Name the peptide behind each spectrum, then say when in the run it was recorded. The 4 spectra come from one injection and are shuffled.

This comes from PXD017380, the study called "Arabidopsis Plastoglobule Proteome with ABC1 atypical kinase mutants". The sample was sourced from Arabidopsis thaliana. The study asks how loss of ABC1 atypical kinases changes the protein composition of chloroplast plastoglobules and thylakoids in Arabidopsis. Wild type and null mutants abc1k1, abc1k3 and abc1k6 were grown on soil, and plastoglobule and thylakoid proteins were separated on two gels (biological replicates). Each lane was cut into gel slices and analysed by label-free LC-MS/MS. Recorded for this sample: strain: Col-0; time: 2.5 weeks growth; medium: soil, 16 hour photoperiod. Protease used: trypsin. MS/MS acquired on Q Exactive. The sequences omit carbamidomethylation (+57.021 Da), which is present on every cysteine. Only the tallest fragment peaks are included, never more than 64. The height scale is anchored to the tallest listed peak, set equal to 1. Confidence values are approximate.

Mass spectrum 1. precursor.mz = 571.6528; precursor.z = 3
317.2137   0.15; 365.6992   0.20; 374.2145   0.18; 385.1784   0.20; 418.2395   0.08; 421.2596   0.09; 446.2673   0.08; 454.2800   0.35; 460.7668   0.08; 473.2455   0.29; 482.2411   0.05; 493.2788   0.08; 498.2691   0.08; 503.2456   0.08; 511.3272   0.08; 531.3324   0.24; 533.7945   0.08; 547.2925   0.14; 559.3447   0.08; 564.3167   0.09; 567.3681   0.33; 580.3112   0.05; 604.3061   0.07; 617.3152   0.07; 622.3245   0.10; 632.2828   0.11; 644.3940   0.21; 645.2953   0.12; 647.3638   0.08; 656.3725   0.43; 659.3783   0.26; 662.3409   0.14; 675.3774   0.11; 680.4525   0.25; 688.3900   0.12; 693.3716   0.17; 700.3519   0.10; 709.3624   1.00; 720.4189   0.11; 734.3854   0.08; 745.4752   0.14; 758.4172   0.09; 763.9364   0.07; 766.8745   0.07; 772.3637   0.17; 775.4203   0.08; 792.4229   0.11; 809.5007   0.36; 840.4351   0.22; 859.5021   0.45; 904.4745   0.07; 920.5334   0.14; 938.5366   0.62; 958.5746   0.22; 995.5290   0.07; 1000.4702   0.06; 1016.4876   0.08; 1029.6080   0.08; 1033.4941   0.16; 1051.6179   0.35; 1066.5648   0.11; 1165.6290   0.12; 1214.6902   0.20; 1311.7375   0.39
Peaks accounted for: y3 317.21; a3 374.21; internal-IHAV 421.26; y4 454.28; y8-H2O^2+ 460.77; b4-NH3 482.24; internal-EIIH 493.28; y5 567.37; b5-NH3 645.30; y11-H2O^2+ 647.36; y11^2+ 656.37; b5 662.34; y6 680.45; y12^2+ 720.42; b12^2+ 734.39; y13^2+ 763.94; b6 775.42; y7 809.50; b7 904.47; y8-H2O 920.53; y8 938.54; b8-NH3 1016.49; b8 1033.49; y9 1051.62; y10 1214.69; y11 1311.74
Rank 1: WSKPYIEEIIHAVK
Estimated probability: 99%
Other contenders: none
Eluted at 35.7 min

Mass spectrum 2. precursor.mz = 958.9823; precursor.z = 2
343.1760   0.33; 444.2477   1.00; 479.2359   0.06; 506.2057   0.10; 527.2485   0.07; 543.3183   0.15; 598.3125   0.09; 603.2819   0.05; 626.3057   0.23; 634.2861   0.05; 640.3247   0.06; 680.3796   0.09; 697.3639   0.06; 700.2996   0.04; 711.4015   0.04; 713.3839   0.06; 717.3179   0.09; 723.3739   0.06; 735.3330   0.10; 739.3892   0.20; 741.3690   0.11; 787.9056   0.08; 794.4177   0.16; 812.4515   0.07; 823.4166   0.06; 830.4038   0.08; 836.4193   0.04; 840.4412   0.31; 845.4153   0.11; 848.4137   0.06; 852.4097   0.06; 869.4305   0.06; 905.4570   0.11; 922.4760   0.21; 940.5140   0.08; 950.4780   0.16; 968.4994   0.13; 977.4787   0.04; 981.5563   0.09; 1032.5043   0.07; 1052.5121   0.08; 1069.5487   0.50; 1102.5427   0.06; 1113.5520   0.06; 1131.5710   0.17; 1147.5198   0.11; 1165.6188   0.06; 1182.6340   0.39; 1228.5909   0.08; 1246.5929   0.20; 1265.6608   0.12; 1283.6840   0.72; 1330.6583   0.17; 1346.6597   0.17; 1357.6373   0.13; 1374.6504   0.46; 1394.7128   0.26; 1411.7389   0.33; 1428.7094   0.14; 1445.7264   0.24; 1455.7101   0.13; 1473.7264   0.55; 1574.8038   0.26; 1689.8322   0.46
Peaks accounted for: y4 444.25; internal-QNHV 479.24; y5 543.32; b5 634.29; y6 680.38; y12-H2O^2+ 697.36; b6-H2O 717.32; b6 735.33; y13^2+ 787.91; y7 794.42; b7-H2O 830.40; y14-H2O^2+ 836.42; y14^2+ 845.42; b7 848.41; y8-NH3 905.46; y8 922.48; precursor-NH3^2+ 950.48; b8-H2O 977.48; y9-NH3 1052.51; y9 1069.55; y10-NH3 1165.62; y10 1182.63; y11-H2O 1265.66; y11 1283.68; a11 1346.66; b11-NH3 1357.64; b11 1374.65; y12-NH3 1394.71; y12 1411.74; a12 1445.73; b12-H2O 1455.71; b12 1473.73; y13 1574.80; y14 1689.83
Rank 1: NLDYQTLFQNHVPAEK
Estimated probability: 99%
Other contenders: none
Eluted at 35.2 min

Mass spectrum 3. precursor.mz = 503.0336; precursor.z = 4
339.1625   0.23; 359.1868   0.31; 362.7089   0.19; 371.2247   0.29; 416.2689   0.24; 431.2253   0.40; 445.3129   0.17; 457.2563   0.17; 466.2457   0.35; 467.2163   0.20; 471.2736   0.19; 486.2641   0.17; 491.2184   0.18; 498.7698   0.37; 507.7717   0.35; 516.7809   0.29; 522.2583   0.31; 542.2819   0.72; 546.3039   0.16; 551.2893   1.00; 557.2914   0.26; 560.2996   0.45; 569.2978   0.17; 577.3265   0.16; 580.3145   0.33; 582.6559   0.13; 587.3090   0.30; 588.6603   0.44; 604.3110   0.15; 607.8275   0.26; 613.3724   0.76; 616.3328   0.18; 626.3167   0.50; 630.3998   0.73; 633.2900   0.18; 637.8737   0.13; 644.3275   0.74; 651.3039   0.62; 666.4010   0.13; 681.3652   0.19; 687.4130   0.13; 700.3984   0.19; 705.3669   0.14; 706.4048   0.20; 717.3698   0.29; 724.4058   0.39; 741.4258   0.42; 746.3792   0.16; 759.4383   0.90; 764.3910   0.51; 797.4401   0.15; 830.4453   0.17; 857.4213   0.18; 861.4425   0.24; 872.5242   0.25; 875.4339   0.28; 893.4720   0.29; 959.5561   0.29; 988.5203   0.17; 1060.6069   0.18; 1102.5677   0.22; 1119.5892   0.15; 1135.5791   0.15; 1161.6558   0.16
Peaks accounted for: b3-NH3 339.16; b6-H2O^2+ 359.19; y7-H2O^2+ 371.22; y4 445.31; y13^3+ 471.27; precursor-NH3^4+ 498.77; b9-H2O^2+ 516.78; b10-H2O^2+ 560.30; b10^2+ 569.30; b5-H2O 580.31; y6-NH3 613.37; y6 630.40; y12^2+ 637.87; b12-H2O^2+ 681.37; y13^2+ 706.40; b6-H2O 717.37; y7-H2O 741.43; y7 759.44; b7-H2O 830.45; y8 872.52; y9 959.56; y10 1060.61; b10-H2O 1119.59; y11 1161.66
Rank 1: QVQEIHLTTSLEQGGIKK
Estimated probability: 99%
Other contenders: none
Eluted at 28.8 min

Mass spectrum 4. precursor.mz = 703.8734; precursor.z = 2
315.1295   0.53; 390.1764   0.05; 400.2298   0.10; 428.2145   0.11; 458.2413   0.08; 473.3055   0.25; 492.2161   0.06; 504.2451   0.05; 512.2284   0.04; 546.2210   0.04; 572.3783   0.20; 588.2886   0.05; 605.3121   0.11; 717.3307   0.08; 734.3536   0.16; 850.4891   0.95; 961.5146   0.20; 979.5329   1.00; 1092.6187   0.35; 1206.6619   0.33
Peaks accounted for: b3 315.13; b4 428.21; internal-MVNL 458.24; y4 473.31; internal-NLEF 504.25; y5 572.38; y7 850.49; y8-H2O 961.51; y8 979.53; y9 1092.62; y10 1206.66
Rank 1: AENLEFMVNLVK
Estimated probability: 99%
Other contenders: none
Eluted at 40.6 min